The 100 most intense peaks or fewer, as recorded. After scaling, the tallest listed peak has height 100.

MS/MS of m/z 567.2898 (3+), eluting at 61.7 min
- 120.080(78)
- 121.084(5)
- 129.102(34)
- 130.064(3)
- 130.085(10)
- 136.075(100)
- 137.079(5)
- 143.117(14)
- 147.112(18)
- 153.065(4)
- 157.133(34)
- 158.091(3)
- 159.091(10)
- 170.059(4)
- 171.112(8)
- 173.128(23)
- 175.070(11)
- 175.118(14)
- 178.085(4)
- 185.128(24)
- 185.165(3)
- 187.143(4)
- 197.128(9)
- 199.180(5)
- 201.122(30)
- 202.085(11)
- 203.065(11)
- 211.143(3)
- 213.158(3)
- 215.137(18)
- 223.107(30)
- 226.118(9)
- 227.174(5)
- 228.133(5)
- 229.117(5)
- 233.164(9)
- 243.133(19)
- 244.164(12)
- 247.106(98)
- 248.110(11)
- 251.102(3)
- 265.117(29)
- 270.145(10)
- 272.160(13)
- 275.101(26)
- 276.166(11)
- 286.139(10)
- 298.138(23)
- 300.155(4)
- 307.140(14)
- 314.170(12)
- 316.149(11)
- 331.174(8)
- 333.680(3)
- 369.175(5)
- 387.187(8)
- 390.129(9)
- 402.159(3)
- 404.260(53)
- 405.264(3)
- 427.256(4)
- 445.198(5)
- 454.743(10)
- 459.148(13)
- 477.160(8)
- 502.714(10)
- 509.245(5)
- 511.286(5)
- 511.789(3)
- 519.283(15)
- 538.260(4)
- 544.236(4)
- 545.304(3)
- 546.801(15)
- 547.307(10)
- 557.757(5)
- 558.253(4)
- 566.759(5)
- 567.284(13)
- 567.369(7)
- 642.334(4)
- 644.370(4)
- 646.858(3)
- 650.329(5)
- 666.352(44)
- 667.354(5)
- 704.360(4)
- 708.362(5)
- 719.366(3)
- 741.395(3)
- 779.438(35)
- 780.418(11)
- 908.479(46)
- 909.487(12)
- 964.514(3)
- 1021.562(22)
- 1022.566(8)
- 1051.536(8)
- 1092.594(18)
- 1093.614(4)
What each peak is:
mz,ion
147.112,y1+ +K
404.260,y3+ +TR
519.283,y4+ +D
666.352,y5+ +F
333.680,y5++
779.438,y6+ +L
908.479,y7+ +E
454.743,y7++
1021.562,y8+ +L
511.286,y8++
1092.594,y9+ +A
546.801,y9++
646.858,y11++ +SL
129.102,y1-H2O+
130.085,y1-NH3+
275.101,b2-H2O+
390.129,b3-H2O+
477.160,b4-H2O+
265.117,a2+
567.284,precursor+++
157.133,internal LA-CO
173.128,internal SL-CO
175.070,internal DS-CO
185.128,internal LA
201.122,internal SL
203.065,internal DS
215.137,internal LE-CO
243.133,internal LE
272.160,internal SLA
298.138,internal DSL-H2O
314.170,internal ALE
316.149,internal DSL
387.187,internal DSLA
120.080,immonium F
136.075,immonium Y
121.084,immonium F M+1
137.079,immonium Y M+1
405.264,y3+ M+1
511.789,y8++ M+1
547.307,y9++ M+1
667.354,y5+ M+1
909.487,y7+ M+1
1022.566,y8+ M+1
Match: EYDSLALELFDTRK, very high, 99%
PTMs: none | From protein: Pre-mRNA-processing factor 19 (PTTT1_LOCUS17668, A0A8J9S4K9) | Protein's organism: Phaeodactylum tricornutum | Precursor neutral mass: 1698.848 Da | Residues the ladder does not order: E1-D3, S4-L5, T12-R13

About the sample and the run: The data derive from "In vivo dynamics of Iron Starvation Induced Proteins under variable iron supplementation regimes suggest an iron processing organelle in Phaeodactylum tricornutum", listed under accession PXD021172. The sample was sourced from Phaeodactylum tricornutum. Sample conditions: material: cells. Proteins were digested with trypsin. Note that the instrument was Q Exactive Plus.